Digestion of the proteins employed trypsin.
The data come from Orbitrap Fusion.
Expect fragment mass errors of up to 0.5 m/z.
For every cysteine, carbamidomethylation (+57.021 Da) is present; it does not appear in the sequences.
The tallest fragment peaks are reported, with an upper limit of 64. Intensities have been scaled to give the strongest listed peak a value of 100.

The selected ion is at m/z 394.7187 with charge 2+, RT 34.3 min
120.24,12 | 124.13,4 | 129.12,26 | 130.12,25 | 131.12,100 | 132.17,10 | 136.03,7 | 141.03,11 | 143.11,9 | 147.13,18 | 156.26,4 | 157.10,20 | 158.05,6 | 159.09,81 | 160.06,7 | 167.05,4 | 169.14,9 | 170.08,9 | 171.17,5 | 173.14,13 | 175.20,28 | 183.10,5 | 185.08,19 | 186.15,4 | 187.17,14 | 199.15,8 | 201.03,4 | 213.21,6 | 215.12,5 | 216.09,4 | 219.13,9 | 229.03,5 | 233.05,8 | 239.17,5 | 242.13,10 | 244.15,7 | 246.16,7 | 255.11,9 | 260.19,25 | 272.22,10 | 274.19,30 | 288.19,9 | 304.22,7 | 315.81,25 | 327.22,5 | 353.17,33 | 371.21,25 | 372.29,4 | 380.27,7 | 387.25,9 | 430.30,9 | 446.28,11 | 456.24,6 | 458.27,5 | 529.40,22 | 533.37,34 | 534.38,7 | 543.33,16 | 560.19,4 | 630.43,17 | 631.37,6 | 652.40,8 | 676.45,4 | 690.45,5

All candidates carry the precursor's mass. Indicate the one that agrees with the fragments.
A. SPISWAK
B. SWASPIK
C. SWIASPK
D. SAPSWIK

Answer: D
How many b and y ions match? 3 for A, 4 for B, 5 for C and 8 for D.

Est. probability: 99%
Annotated peaks: 129.12 -> y(1)-H2O | 131.12 -> a(2) | 141.03 -> b(2)-H2O | 147.13 -> y(1) | 242.13 -> y(2)-H2O | 260.19 -> y(2) | 315.81 -> y(5) 2+ | 446.28 -> y(3) | 529.40 -> b(5) | 533.37 -> y(4) | 534.38 -> y(4) isotope | 630.43 -> y(5) | 631.37 -> y(5) isotope